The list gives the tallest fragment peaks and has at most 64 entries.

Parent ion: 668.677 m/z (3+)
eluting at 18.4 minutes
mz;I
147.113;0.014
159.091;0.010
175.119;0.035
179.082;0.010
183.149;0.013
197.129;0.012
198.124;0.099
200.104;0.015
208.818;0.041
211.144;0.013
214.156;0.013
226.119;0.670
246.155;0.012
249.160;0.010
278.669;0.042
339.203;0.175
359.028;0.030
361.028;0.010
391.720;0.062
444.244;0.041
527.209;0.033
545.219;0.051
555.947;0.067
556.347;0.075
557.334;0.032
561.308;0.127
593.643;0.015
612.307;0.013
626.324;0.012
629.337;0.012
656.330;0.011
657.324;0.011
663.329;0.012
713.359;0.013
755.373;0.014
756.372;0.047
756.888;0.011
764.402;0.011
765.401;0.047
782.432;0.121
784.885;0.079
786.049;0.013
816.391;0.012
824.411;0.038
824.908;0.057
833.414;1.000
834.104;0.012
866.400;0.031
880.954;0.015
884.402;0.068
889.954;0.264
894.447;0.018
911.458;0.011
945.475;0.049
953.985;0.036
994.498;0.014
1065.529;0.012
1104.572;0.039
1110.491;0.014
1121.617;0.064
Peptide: PQLPGSSSEPLEPEPGRAR
Confidence: 99%
Alternatives: none found
Theoretical neutral mass: 2003.0072 Da
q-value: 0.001
Protein match: Prolyl hydroxylase EGLN2 (EGLN2, Q96KS0)
Precursor neutral mass: 2003.009 Da
Stretches of unproven order: S6-E9, P10-L11, P13-E14, P15-R17
Ion assignments: y1 = 175.119, y2 = 246.155, y5^2 = 278.669, y7 = 782.432, y7^2 = 391.720, y8 = 911.458, y10 = 1121.617, y10^2 = 561.308, y14^2 = 756.372, y15^2 = 784.885, y16^2 = 833.414, y16^3 = 555.947, y17^2 = 889.954, y17^3 = 593.643, y18^2 = 953.985, b2 = 226.119, b3 = 339.203, y7-NH3 = 765.401, y8-NH3 = 894.447, y10-NH3 = 1104.572, y16-H2O^2 = 824.411, y16-NH3^2 = 824.908, y17-H2O^2 = 880.954, y18-NH3^2 = 945.475, b9-NH3 = 866.400, a2 = 198.124, int. LP-CO = 183.149, int. LP = 211.144, int. PGSSSE = 545.219

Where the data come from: Organism(s): Homo sapiens. Digest: trypsin. Which instrument and fragmentation? Q Exactive and HCD.